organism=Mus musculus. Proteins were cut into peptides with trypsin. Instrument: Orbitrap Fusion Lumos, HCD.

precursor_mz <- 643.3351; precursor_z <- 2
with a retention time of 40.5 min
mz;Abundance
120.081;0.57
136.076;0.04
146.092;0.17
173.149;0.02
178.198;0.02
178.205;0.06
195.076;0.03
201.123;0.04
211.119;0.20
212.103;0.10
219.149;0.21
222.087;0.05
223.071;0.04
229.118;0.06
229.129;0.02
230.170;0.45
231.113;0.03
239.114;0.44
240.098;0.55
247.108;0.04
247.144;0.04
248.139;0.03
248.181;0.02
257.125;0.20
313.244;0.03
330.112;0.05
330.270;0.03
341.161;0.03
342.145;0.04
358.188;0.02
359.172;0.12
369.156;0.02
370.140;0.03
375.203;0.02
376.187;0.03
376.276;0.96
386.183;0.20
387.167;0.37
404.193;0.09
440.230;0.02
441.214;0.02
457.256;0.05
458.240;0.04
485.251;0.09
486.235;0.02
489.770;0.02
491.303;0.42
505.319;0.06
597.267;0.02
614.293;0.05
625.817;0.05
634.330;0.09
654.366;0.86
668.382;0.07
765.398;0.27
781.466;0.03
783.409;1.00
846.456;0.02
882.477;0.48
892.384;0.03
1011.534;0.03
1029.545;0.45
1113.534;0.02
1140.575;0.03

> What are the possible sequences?
QQFVEYDK(tmt)
Match probability: 99%

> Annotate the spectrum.
imm. F 120.081
imm. Y 136.076
int. VE-CO 201.123
int. FV-CO 219.149
int. VE 229.118
a2 229.129
intact tag 230.170
b2-H2O 239.114
b2-NH3 240.098
int. FV 247.144
b2 257.125
int. QFV 375.203
int. FVE 376.187
y1 376.276
b3-H2O 386.183
b3-NH3 387.167
b3 404.193
b4-H2O 485.251
b4-NH3 486.235
y2 491.303
b5-H2O 614.293
parent-H2O^2+ 634.330
y3 654.366
y4-H2O 765.398
y4 783.409
y5 882.477
b7-H2O 892.384
y6-H2O 1011.534
y6 1029.545
y7-NH3 1140.575

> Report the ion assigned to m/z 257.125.
That peak, m/z 257.125, is b2: the first 2 residues (QQ), charge 1+.

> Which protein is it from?
Reticulocalbin-2 (Rcn2, Q8BP92), residues 107 to 114.